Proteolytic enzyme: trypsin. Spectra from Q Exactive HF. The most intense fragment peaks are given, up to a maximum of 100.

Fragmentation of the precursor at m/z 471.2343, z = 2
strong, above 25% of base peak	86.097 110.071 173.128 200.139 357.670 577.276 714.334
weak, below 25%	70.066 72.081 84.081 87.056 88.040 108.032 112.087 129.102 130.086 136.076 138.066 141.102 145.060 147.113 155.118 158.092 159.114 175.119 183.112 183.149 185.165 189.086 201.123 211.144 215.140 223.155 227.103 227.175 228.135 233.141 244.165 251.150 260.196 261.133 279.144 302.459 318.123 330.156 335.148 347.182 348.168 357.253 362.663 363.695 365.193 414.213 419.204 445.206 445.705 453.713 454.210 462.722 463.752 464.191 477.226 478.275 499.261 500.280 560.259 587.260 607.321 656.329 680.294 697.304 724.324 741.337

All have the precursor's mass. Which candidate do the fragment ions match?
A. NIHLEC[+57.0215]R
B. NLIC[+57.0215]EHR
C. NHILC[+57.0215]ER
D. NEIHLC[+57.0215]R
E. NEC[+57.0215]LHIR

Answer: A
Count the b and y ions that match: 11 for A, 5 for B, 6 for C, 4 for D and 2 for E.

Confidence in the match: 99%
Peak assignments:
86.097 → imm L/I
87.056 → a1
110.071 → imm H
112.087 → imm R-NH3
158.092 → y1-NH3
175.119 → y1
200.139 → a2
223.155 → int(IH-CO)
228.135 → b2
251.150 → int(IH)
318.123 → y2-NH3
335.148 → y2
347.182 → b3-H2O
348.168 → b3-NH3
357.670 → y5++
365.193 → b3
414.213 → y6++
462.722 → precursor-NH3++
464.191 → y3
478.275 → b4
577.276 → y4
607.321 → b5
697.304 → y5-NH3
714.334 → y5